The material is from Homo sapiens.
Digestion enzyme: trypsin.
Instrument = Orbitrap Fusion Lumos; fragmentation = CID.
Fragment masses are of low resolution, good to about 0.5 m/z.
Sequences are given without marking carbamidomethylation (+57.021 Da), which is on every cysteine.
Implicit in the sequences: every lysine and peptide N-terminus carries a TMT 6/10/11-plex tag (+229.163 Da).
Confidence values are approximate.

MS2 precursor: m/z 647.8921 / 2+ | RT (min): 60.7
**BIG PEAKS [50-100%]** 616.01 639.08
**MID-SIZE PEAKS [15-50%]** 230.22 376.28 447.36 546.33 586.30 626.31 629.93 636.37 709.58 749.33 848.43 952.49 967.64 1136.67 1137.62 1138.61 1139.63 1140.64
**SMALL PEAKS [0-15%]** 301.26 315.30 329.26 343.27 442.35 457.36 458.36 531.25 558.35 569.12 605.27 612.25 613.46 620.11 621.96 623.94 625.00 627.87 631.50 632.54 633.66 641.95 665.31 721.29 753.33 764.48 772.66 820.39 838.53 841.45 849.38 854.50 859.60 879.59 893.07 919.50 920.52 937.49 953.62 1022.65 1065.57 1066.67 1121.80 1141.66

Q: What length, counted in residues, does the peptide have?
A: 7 amino acid residues.

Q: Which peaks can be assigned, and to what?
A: 376.28 y1 +K, 447.36 y2 +A, 546.33 y3 +V, 709.58 y4 +Y, 838.53 y5 +E, 952.49 y6 +N, 343.27 b1 +L, 457.36 b2 +N, 586.30 b3 +E, 749.33 b4 +Y, 848.43 b5 +V, 919.50 b6 +A, 315.30 a1, 558.35 a3, 721.29 a4, 639.08 precursor-H2O 2+, 849.38 b5 M+1, 920.52 b6 M+1, 953.62 y6 M+1

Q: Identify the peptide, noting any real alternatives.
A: LNEYVAK
Conf.: secure

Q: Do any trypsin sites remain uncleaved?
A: Missed cleavages: none.

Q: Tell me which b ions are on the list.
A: b1, b2, b3, b4, b5 and b6.

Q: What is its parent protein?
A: Leukocyte surface antigen CD53 (CD53, P19397), residues 110 to 116.

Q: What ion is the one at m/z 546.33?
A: m/z 546.33 is labelled y3, which refers to the last 3 residues (VAK), charge 1+.